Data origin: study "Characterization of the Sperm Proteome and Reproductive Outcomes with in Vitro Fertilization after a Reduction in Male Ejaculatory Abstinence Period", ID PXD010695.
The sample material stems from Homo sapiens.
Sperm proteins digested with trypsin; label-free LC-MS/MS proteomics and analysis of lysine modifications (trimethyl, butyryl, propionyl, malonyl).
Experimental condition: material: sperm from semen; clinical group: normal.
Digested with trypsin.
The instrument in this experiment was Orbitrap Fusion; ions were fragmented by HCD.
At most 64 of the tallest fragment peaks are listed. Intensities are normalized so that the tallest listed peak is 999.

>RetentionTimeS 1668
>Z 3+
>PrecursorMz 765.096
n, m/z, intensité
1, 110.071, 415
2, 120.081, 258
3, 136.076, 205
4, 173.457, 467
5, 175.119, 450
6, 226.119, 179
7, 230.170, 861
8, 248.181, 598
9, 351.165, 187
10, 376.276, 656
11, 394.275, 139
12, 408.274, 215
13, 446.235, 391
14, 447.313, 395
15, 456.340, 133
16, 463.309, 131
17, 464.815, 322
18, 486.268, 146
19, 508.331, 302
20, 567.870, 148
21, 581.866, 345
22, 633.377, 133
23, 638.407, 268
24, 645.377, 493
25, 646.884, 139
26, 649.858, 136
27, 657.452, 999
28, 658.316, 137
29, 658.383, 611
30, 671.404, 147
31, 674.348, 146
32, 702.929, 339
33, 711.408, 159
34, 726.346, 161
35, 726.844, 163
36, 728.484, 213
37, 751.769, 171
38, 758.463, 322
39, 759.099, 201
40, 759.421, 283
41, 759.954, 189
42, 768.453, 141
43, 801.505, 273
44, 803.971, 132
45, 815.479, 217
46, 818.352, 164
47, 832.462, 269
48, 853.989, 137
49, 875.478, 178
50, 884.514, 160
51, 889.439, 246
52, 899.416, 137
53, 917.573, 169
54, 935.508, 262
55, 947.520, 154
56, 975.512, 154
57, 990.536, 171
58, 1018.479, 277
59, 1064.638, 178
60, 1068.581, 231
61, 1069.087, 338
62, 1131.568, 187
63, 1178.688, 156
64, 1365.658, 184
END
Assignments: immonium F (120.081), y1 (175.119), whole tag (230.170), b3^2+ (408.274), b4^2+ (464.815), y4 (486.268), b5^2+ (508.331), b6^2+ (581.866), b7^2+ (638.407), y6 (674.348), b8^2+ (702.929), parent-H2O^3+ (759.099), parent-NH3^3+ (759.421), b9^2+ (759.954), b11^2+ (853.989), y8 (889.439), y9 (1018.479), y10 (1131.568), y12 (1365.658)
Match: [TMT6plex]-EK[TMT6plex]VISFIENTSTPVDR, 0.99
Formula: C96[13C]8H171N23[15N]2O32
Calculated mass: 2292.2731 Da
Share of listed intensity explained: 32%
Protein: TBC1 domain family member 23 (TBC1D23, Q9NUY8)
Residues: 503-518
Measured neutral mass: 2292.266 Da
Residues the ladder does not order: E1-V3, P13-D15
Further peaks fit a co-eluting peptide: [TMT6plex]-IISNASC[Carbamidomethyl]TTNC[Carbamidomethyl]LAPLAK[TMT6plex] [z=3] - y1 (376.276), y2 (447.313), b2 (456.340), y4 (657.452), y5 (728.484), b6 (815.479), b7 (975.512)